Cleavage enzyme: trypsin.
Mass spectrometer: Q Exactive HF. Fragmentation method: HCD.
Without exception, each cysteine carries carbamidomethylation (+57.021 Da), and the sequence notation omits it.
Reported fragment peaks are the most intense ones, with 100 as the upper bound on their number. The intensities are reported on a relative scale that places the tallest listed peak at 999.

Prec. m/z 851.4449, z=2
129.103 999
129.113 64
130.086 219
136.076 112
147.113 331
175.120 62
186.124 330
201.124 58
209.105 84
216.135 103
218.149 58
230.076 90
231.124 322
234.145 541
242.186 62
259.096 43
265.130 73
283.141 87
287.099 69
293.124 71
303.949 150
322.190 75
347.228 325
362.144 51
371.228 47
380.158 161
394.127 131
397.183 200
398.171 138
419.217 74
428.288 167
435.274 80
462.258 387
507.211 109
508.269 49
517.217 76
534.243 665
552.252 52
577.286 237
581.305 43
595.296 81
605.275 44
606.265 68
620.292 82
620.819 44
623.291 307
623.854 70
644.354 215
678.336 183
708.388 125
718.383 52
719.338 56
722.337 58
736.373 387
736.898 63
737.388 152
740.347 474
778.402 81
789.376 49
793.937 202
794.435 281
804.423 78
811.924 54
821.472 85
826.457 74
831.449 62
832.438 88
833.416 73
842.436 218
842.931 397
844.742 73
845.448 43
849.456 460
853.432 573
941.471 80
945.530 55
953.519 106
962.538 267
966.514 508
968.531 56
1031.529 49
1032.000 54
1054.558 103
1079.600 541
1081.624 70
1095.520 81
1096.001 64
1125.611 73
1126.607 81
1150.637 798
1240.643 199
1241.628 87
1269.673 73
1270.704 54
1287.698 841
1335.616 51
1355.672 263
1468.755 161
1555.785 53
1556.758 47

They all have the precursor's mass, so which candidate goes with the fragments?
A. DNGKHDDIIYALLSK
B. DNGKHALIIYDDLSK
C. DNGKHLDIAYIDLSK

B
b and y ions matched to peaks: 17 for A, 30 for B and 20 for C.

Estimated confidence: 99%
Peak assignments:
129.103 → y1-H2O
1287.698 → y11
1150.637 → y10
534.243 → b5-H2O
853.432 → y7
1079.600 → y9
234.145 → y2
966.514 → y8
740.347 → y6
849.456 → b8
842.931 → parent-NH3(2+)
462.258 → y4
736.373 → b7
147.113 → y1
186.124 → GK internal
347.228 → y3
623.291 → b6
794.435 → y14(2+) isotope
962.538 → b9
1355.672 → b12
577.286 → y5
130.086 → y1-NH3
842.436 → parent-H2O(2+)
644.354 → y11(2+)
793.937 → y14(2+)
397.183 → b4-H2O
1240.643 → b11
678.336 → b12(2+)
1468.755 → b13
398.171 → b4-NH3
394.127 → YDD internal
708.388 → y12(2+)
136.076 → imm(Y)
507.211 → IYDD internal
216.135 → y2-H2O
230.076 → b2
832.438 → b8-NH3
209.105 → HA internal
595.296 → a6
1126.607 → b10 isotope
778.402 → b14(2+)
435.274 → HALI internal
322.190 → HAL internal
1269.673 → y11-H2O
1125.611 → b10
287.099 → b3
606.265 → b6-NH3
736.898 → y13(2+)
831.449 → b8-H2O
201.124 → LS internal
722.337 → y6-H2O
719.338 → b7-NH3
945.530 → b9-NH3
1555.785 → b14
552.252 → b5
605.275 → b6-H2O
620.819 → b11(2+)